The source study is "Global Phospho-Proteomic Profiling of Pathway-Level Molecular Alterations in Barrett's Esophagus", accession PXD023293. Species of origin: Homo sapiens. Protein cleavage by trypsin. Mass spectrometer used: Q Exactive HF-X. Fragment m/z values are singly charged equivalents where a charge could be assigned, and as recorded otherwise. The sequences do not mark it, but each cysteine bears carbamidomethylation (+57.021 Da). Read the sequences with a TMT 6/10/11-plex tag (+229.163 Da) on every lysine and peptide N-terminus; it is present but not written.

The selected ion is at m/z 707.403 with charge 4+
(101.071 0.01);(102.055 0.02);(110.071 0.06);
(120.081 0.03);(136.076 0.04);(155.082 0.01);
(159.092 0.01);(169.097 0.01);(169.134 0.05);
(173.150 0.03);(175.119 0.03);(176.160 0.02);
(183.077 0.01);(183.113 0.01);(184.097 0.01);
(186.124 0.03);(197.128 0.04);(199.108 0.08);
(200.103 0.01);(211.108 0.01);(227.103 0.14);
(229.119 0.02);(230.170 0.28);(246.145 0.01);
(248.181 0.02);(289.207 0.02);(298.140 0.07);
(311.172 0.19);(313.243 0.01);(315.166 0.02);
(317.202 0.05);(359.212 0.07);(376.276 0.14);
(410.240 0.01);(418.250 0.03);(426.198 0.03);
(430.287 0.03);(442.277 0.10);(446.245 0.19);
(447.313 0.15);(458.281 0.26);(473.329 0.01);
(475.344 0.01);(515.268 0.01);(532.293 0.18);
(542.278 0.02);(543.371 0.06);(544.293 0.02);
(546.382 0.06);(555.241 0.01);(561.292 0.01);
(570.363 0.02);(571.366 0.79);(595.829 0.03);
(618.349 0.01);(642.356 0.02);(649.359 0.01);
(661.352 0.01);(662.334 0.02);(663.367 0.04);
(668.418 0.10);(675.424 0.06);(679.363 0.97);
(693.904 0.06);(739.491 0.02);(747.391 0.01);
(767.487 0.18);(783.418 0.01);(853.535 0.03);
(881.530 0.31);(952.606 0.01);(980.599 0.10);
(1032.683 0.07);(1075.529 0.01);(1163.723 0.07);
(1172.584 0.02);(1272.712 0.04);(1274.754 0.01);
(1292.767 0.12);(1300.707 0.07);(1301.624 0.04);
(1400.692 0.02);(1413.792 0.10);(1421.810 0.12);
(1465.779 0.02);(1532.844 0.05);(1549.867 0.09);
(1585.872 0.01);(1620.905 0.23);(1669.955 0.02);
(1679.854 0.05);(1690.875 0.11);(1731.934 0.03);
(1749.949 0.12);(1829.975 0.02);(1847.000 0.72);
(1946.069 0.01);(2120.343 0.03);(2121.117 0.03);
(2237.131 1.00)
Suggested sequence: EVIPVNVPEAQEEMKEVAK
ID confidence: high
Runners-up: nothing close
Monoisotopic mass: 2825.5817 Da; Bond coverage: 18 of 18; Organism: Homo sapiens; Precursor neutral mass: 2825.583 Da; Residues whose order the peaks leave open: none
Ion assignments: 101.071 is Imm-Q; 102.055 is Imm-E; 169.134 is internal PV-CO; 197.128 is internal PV; 199.108 is internal PE-CO; 200.103 is internal AQ; 211.108 is internal EV-H2O; 227.103 is internal PE; 229.119 is internal EV; 230.170 is cleaved tag; 298.140 is internal PEA; 311.172 is internal PVN; 359.212 is b1+; 376.276 is y1+; 410.240 is internal PVNV; 426.198 is internal PEAQ; 430.287 is a2+; 447.313 is y2+; 458.281 is b2+; 543.371 is a3+; 546.382 is y3+; 555.241 is internal PEAQE; 571.366 is b3+; 618.349 is internal EMK; 649.359 is y13+++; 668.418 is b4+; 675.424 is y4+; 739.491 is a5+; 747.391 is internal EEMK; 767.487 is b5+; 853.535 is a6+; 881.530 is b6+; 952.606 is a7+; 980.599 is b7+; 1032.683 is y5+; 1163.723 is y6+; 1274.754 is y7-H2O+; 1292.767 is y7+; 1413.792 is prec++; 1421.810 is y8+; 1532.844 is y9-NH3+; 1549.867 is y9+; 1620.905 is y10+; 1731.934 is y11-H2O+; 1749.949 is y11+; 1829.975 is y12-NH3+; 1847.000 is y12+; 1946.069 is y13+